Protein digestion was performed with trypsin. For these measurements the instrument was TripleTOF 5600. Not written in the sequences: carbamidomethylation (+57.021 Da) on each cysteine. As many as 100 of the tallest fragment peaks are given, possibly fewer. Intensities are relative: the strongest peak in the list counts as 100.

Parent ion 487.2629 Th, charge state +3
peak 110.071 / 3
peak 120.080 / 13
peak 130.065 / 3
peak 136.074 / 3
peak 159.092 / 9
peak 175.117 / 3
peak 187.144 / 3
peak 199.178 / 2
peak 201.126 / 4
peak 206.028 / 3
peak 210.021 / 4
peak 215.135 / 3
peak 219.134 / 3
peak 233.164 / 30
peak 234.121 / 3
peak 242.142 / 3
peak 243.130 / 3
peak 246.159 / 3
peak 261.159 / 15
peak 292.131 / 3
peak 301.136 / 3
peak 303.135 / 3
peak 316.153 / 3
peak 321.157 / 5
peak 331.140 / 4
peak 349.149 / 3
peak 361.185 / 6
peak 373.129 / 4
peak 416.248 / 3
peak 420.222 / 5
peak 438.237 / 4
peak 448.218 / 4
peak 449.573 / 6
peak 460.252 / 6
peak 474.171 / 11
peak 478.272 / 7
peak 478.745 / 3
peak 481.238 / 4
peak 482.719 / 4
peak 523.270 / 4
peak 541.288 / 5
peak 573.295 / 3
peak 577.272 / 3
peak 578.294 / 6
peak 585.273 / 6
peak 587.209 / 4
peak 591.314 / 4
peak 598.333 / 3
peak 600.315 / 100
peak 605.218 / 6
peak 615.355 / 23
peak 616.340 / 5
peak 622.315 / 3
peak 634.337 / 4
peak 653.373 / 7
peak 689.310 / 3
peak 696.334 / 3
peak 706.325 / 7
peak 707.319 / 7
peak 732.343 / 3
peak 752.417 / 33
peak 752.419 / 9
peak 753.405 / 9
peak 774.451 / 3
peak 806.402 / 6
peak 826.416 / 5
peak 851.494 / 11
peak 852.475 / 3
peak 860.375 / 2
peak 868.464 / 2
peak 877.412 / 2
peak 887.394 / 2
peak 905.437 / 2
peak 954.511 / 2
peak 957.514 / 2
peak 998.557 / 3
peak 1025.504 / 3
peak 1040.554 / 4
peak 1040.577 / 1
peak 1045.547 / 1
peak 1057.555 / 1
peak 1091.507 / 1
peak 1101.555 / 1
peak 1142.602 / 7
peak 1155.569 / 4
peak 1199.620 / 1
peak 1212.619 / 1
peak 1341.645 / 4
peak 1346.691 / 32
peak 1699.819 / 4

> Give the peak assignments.
600.315 y12++ | 752.417 y7+ | 1346.691 y13+ | 233.164 a2+ | 615.355 y6+ | 261.159 b2+ | 120.080 immonium F | 851.494 y8+ | 1142.602 y11+ | 591.314 y12-H2O++ | 634.337 b13-H2O++ | 598.333 y6-NH3+ | 246.159 y2+ | 349.149 FGGS internal | 110.071 immonium H | 998.557 y9+ | 175.117 y1+ | 1199.620 y12+

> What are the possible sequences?
LFGGSFVHQAAVAR
Chance of being right: 99%
Competing matches: none found

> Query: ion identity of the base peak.
Peak m/z 600.315 -> y12++: the last 12 residues (GGSFVHQAAVAR), charge 2+.

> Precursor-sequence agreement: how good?
Theoretical m/z 487.2650; mass error -4.3 ppm.

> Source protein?
Tripeptidyl-peptidase 1 (TPP1, A0A4X1SI30), residues 256 to 269; number of other genes with the same peptide: 1.

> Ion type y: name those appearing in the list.
y1, y2, y6, y7, y8, y9, y11, y12 and y13.